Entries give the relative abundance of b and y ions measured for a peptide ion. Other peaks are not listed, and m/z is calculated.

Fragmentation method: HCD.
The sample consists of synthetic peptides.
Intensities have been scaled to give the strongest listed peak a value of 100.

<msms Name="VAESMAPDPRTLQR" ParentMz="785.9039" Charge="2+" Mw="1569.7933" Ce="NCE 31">
<masses>171.113 175.119 300.155 387.187 491.775 517.309 518.228 527.294 589.265 636.330 700.851 736.370 770.463 801.345 982.543 1396.689</masses>
<heights>9 18 2 4 4 2 9 2 22 18 2 4 100 18 4 4</heights>
<annotation>"b2" "y1" "b3" "b4" "y8^2" "y4" "b5" "y9^2" "b6" "y11^2" "y12^2" "y13^2" "y6" "b8" "y8" "b13"</annotation>
</msms>

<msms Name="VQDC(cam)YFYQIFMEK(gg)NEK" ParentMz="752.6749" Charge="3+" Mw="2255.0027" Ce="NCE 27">
<masses>147.113 228.134 343.161 390.198 446.713 520.247 576.790 632.336 640.819 666.255 722.350 761.379 795.885 813.324 892.419 976.387 1014.945 1039.488 1078.974 1104.446 1152.572 1217.530 1280.630 1443.694</masses>
<heights>12 46 6 10 8 17 5 22 4 8 7 29 5 31 52 10 18 100 3 16 33 6 15 12</heights>
<annotation>"y1" "b2" "b3" "y3" "y6^2" "y7^2" "y8^2" "y4" "y9^2" "b5" "y10^2" "y5" "y11^2" "b6" "y6" "b7" "y14^2" "y7" "y15^2" "b8" "y8" "b9" "y9" "y10"</annotation>
</msms>

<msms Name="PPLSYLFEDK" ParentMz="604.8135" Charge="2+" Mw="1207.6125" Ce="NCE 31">
<masses>147.113 195.113 262.140 308.197 391.182 395.229 538.251 556.287 558.292 651.335 671.376 814.398 818.445 901.430 947.487 1014.514 1062.514 1111.567</masses>
<heights>34 8 71 21 15 11 31 97 14 18 31 21 20 93 31 51 35 100</heights>
<annotation>"y1" "b2" "y2" "b3" "y3" "b4" "y4" "y9^2" "b5" "y5" "b6" "y6" "b7" "y7" "b8" "y8" "b9" "y9"</annotation>
</msms>

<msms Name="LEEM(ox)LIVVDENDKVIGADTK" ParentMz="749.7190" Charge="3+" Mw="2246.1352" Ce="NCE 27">
<masses>147.113 243.134 248.160 363.187 372.177 416.250 434.225 491.246 519.212 530.785 595.307 604.330 632.296 652.820 702.354 745.380 751.888 808.430 822.413 831.493 844.448 864.973 938.490 943.517 946.520 1000.498 1003.012 1060.563 1067.533 1189.606 1304.633 1403.701 1502.770</masses>
<heights>5 60 46 4 20 3 2 16 20 3 9 18 21 22 46 12 100 62 2 3 5 36 18 2 2 1 44 2 11 3 6 6 4</heights>
<annotation>"y1" "b2" "y2" "y3" "b3" "y8^2" "y4" "y5" "b4" "y10^2" "y11^2" "y6" "b5" "y12^2" "y13^2" "b6" "y14^2" "y15^2" "b14^2" "y8" "b7" "y16^2" "y17^2" "b8" "y9" "b18^2" "y18^2" "y10" "y19^2" "y11" "y12" "y13" "y14"</annotation>
</msms>

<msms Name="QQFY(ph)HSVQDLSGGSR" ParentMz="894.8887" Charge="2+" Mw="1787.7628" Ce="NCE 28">
<masses>175.119 257.124 376.194 463.226 571.781 576.310 691.337 693.296 766.830 819.396 918.464 1005.496 1098.440 1142.555 1385.585 1532.653</masses>
<heights>14 13 15 42 36 85 38 16 53 67 39 100 9 76 14 10</heights>
<annotation>"y1" "b2" "y4" "y5" "y11^2" "y6" "y7" "y12^2" "y13^2" "y8" "y9" "y10" "b8" "y11" "y12" "y13"</annotation>
</msms>

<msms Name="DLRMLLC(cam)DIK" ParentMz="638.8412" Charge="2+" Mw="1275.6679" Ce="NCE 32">
<masses>147.113 229.118 260.197 371.718 375.224 385.219 451.733 509.246 516.260 524.786 535.254 581.328 629.344 648.339 742.428 761.423 892.463 902.459 1017.486 1130.570</masses>
<heights>38 2 59 2 5 4 2 3 3 1 6 57 10 4 15 2 4 22 100 15</heights>
<annotation>"y1" "b2" "y2" "b6^2" "y3" "b3" "b7^2" "b8^2" "b4" "y8^2" "y4" "y9^2" "b5" "y5" "b6" "y6" "y7" "b7" "b8" "b9"</annotation>
</msms>

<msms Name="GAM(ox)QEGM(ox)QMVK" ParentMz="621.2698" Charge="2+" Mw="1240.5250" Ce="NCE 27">
<masses>129.066 147.113 246.181 276.101 377.222 404.160 483.723 505.280 533.202 557.240 590.224 592.759 652.316 709.337 737.259 838.380 865.318 966.438 996.358 1095.427 1113.474</masses>
<heights>6 47 28 58 16 13 3 13 18 96 2 8 8 100 4 68 5 65 7 10 4</heights>
<annotation>"b2" "y1" "y2" "b3" "y3" "b4" "y8^2" "y4" "b5" "y9^2" "b6" "y10^2" "y5" "y6" "b7" "y7" "b8" "y8" "b9" "b10" "y9"</annotation>
</msms>

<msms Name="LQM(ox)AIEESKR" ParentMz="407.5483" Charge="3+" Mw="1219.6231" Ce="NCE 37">
<masses>152.111 175.119 195.627 242.150 260.148 303.214 324.669 381.211 389.185 390.246 416.730 460.222 490.247 519.289 648.331 761.415 832.452</masses>
<heights>2 67 14 22 1 14 4 10 11 52 7 7 1 57 100 28 29</heights>
<annotation>"y2^2" "y1" "y3^2" "b2" "y4^2" "y2" "y5^2" "y6^2" "b3" "y3" "y7^2" "b4" "y8^2" "y4" "y5" "y6" "y7"</annotation>
</msms>

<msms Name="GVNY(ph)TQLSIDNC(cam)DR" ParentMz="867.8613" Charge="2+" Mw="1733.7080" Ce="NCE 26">
<masses>157.097 175.119 271.140 290.146 450.177 514.170 564.219 615.217 679.246 743.276 789.816 792.331 839.351 856.360 879.362 943.392 992.447 1056.476 1120.505 1221.553 1464.583</masses>
<heights>3 9 8 2 7 23 16 8 51 14 16 25 10 24 100 3 37 2 28 33 3</heights>
<annotation>"b2" "y1" "b3" "y2" "y3" "b4" "y4" "b5" "y5" "b6" "y12^2" "y6" "y13^2" "b7" "y7" "b8" "y8" "b9" "y9" "y10" "y11"</annotation>
</msms>

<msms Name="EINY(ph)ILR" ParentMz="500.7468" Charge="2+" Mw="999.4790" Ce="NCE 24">
<masses>175.119 243.134 288.203 357.177 379.683 401.287 436.225 600.207 644.317 758.360</masses>
<heights>28 12 36 1 100 43 8 1 32 83</heights>
<annotation>"y1" "b2" "y2" "b3" "y5^2" "y3" "y6^2" "b4" "y4" "y5"</annotation>
</msms>

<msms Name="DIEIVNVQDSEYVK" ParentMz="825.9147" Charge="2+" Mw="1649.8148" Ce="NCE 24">
<masses>147.113 229.118 246.181 358.161 409.245 471.245 538.287 541.262 570.313 590.796 625.319 647.338 684.356 711.859 740.346 783.425 868.405 967.473 1081.516 1180.584 1293.668 1405.648 1422.711</masses>
<heights>9 28 5 92 7 61 4 2 24 4 8 4 8 8 15 17 53 25 100 76 20 2 7</heights>
<annotation>"y1" "b2" "y2" "b3" "y3" "b4" "y4" "y9^2" "b5" "y10^2" "y5" "y11^2" "b6" "y12^2" "y6" "b7" "y7" "y8" "y9" "y10" "y11" "b12" "y12"</annotation>
</msms>

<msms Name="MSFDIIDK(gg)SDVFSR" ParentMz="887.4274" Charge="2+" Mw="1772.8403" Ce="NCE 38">
<masses>175.119 219.080 262.151 366.148 409.219 481.175 508.288 590.801 594.259 623.315 710.347 952.485 1067.512 1180.596 1293.680 1408.707 1555.775</masses>
<heights>22 43 12 7 22 58 61 2 6 15 43 79 100 94 22 20 4</heights>
<annotation>"y1" "b2" "y2" "b3" "y3" "b4" "y4" "y9^2" "b5" "y5" "y6" "y7" "y8" "y9" "y10" "y11" "y12"</annotation>
</msms>

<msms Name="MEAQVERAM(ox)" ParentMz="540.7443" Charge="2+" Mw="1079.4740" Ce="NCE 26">
<masses>166.053 237.090 261.090 332.127 375.184 393.191 410.703 458.221 460.186 475.224 522.234 559.254 621.302 688.297 749.361 820.398 844.398 915.435 949.441</masses>
<heights>7 7 81 27 4 15 18 3 18 4 57 9 71 3 39 100 6 6 17</heights>
<annotation>"y1" "y2" "b2" "b3" "y6^2" "y3" "y7^2" "b8^2" "b4" "y8^2" "y4" "b5" "y5" "b6" "y6" "y7" "b7" "b8" "y8"</annotation>
</msms>